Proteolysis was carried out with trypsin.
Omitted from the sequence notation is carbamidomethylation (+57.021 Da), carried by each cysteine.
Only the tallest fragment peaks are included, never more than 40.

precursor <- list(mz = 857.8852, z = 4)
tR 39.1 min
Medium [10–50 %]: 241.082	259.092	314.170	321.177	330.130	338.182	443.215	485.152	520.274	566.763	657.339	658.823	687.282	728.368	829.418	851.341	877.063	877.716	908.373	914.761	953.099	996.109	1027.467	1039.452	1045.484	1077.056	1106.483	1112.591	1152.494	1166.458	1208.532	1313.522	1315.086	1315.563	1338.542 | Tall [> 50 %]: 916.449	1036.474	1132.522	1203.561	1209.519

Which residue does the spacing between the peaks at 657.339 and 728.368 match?
The spacing of 71.029 matches alanine (A), whose residue mass is 71.037.

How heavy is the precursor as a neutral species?
3427.512 Da, which is the difference m/z − 1.00728 multiplied by 4.

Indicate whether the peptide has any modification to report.
None to report.

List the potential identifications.
LAEEEDLFDSAHPEEGDLDLASESTAHAQSSK, 99%

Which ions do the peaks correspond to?
y3 = 321.177 | y5 = 520.274 | y6 = 657.339 | y7 = 728.368 | y8 = 829.418 | y9 = 916.449 | y10 = 1045.484 | y11 = 1132.522 | y11 2+ = 566.763 | y12 = 1203.561 | y13 2+ = 658.823 | y20 2+ = 1036.474 | y25 2+ = 1315.086 | y25 3+ = 877.063 | y26 3+ = 914.761 | y27 3+ = 953.099 | y28 3+ = 996.109 | b3 = 314.170 | b4 = 443.215 | b6 = 687.282 | y10-H2O = 1027.467 | int(EE-H2O) = 241.082 | int(EE) = 259.092 | int(AEE) = 330.130

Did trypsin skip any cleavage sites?
Zero missed sites.

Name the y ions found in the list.
y3, y5, y6, y7, y8, y9, y10, y11, y12, y13, y20, y25, y26, y27 and y28.